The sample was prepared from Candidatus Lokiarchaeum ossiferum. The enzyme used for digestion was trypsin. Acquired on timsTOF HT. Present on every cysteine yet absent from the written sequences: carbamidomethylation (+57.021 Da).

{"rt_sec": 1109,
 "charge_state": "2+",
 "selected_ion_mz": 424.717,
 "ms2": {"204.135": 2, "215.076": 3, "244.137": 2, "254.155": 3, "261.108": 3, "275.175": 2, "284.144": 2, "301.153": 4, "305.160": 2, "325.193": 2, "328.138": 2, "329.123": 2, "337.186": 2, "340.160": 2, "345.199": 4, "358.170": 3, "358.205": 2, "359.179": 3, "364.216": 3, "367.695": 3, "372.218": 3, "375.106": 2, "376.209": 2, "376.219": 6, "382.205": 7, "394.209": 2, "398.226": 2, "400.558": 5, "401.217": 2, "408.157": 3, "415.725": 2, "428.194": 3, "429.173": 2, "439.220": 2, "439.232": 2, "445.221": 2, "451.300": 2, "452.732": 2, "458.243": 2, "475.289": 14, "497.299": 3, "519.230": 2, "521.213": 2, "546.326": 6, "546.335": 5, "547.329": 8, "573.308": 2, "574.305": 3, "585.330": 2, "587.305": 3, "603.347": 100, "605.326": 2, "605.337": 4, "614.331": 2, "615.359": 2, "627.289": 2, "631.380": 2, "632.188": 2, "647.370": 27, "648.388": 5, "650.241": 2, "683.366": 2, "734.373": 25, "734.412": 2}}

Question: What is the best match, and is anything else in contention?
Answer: GGMGAVTAGK
Chance of being right: 99%
Competing matches: n/a

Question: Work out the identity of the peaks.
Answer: 603.347 is y7, 734.373 is y8, 475.289 is y5, 376.219 is y4, 546.326 is y6, 367.695 is y8^2, 359.179 is y8-NH3^2, 204.135 is y2, 585.330 is y7-H2O, 627.289 is b8-H2O, 275.175 is y3, 358.205 is y4-H2O

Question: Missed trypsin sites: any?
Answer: Zero missed sites.